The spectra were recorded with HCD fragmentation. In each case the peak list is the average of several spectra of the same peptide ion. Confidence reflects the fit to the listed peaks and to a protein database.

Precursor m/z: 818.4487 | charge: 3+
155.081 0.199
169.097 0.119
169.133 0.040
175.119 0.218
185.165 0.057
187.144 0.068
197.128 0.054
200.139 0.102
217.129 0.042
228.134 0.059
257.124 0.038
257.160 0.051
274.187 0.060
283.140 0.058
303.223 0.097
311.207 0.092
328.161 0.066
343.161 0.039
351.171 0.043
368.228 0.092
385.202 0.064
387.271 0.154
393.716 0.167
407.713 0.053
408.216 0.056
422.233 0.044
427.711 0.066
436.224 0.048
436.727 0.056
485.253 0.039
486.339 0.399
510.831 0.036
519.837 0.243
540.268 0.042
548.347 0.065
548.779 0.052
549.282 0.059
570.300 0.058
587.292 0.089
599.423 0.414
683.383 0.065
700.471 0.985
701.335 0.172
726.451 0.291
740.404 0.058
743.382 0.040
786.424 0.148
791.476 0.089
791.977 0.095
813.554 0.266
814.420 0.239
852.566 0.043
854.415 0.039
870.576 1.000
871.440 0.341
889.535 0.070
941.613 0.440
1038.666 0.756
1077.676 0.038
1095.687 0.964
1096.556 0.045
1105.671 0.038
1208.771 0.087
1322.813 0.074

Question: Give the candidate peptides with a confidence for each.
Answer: YGVIY[Phospho]AGAQKNIGPAGLTIVIVR (very strong)

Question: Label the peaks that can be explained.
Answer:
* 155.08 = internal-GP
* 169.10 = internal-PA
* 175.12 = y1
* 200.14 = internal-NI-CO
* 228.13 = internal-NI
* 257.12 = internal-GAQ
* 257.16 = y2-NH3
* 274.19 = y2
* 283.14 = internal-GPAG
* 328.16 = internal-AGAQ
* 387.27 = y3
* 486.34 = y4
* 510.83 = y10-H2O^2
* 519.84 = y10^2
* 548.35 = y11^2
* 599.42 = y5
* 700.47 = y6
* 813.55 = y7
* 852.57 = y8-H2O
* 870.58 = y8
* 889.54 = y18^2
* 941.61 = y9
* 1038.67 = y10
* 1077.68 = y11-H2O
* 1095.69 = y11
* 1208.77 = y12
* 1322.81 = y13

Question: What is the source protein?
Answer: Phosphoserine aminotransferase (serC, P23721), residues 189 to 211.

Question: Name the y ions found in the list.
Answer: y1, y2, y3, y4, y5, y6, y7, y8, y9, y10, y11, y12, y13 and y18.

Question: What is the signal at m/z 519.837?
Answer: Peak m/z 519.837 -> y10^2: the last 10 residues (PAGLTIVIVR), charge 2+.

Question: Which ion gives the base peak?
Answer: m/z 870.576 represents y8, namely the last 8 residues (GLTIVIVR), charge 1+.